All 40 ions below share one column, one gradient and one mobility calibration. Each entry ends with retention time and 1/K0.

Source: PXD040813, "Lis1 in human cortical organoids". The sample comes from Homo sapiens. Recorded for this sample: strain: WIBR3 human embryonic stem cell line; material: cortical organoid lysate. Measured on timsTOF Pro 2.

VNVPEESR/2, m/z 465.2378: 12.4 min, 1/K0 0.782
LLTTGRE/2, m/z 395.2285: 9.3 min, 1/K0 0.747
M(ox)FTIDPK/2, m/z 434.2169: 26.8 min, 1/K0 0.788
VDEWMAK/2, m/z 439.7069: 22.2 min, 1/K0 0.747
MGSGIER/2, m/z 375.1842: 6.9 min, 1/K0 0.699
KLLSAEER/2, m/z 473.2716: 8.2 min, 1/K0 0.817
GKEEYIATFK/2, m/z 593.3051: 24.7 min, 1/K0 0.877
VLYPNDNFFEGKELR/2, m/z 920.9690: 53.4 min, 1/K0 1.133
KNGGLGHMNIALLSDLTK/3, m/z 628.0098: 72.9 min, 1/K0 0.811
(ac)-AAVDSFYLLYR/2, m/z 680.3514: 84.7 min, 1/K0 0.968
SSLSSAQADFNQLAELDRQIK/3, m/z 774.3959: 63.2 min, 1/K0 0.946
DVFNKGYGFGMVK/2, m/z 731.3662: 50.1 min, 1/K0 0.968
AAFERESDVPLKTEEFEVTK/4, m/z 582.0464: 45.9 min, 1/K0 0.868
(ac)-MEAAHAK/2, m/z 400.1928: 7.3 min, 1/K0 0.743
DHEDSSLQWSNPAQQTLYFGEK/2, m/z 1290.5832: 60.6 min, 1/K0 1.234
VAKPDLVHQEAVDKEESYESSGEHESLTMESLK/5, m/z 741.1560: 46.2 min, 1/K0 0.974
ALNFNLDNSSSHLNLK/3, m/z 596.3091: 50.7 min, 1/K0 0.858
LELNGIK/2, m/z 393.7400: 22.1 min, 1/K0 0.723
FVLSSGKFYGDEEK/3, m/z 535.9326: 39.9 min, 1/K0 0.773
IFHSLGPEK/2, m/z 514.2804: 18.7 min, 1/K0 0.820
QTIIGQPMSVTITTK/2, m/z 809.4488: 52.6 min, 1/K0 1.012
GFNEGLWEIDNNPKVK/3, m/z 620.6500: 51.0 min, 1/K0 0.851
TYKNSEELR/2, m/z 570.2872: 4.2 min, 1/K0 0.877
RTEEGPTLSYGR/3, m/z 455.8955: 17.7 min, 1/K0 0.765
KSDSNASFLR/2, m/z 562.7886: 11.6 min, 1/K0 0.847
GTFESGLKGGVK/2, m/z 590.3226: 17.5 min, 1/K0 0.900
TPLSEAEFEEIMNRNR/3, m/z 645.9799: 55.6 min, 1/K0 0.872
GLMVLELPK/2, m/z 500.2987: 60.5 min, 1/K0 0.828
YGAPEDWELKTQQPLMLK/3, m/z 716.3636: 58.3 min, 1/K0 0.877
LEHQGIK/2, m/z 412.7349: 3.2 min, 1/K0 0.738
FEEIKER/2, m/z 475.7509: 9.6 min, 1/K0 0.816
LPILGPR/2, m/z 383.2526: 40.0 min, 1/K0 0.731
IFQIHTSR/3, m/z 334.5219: 18.8 min, 1/K0 0.681
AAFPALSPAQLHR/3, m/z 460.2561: 44.5 min, 1/K0 0.714
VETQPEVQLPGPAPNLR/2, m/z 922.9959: 53.0 min, 1/K0 1.081
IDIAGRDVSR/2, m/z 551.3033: 22.2 min, 1/K0 0.870
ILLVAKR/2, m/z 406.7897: 15.5 min, 1/K0 0.766
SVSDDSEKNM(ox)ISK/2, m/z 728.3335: 7.6 min, 1/K0 0.950
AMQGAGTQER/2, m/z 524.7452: 4.0 min, 1/K0 0.820
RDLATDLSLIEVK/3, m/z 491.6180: 57.6 min, 1/K0 0.782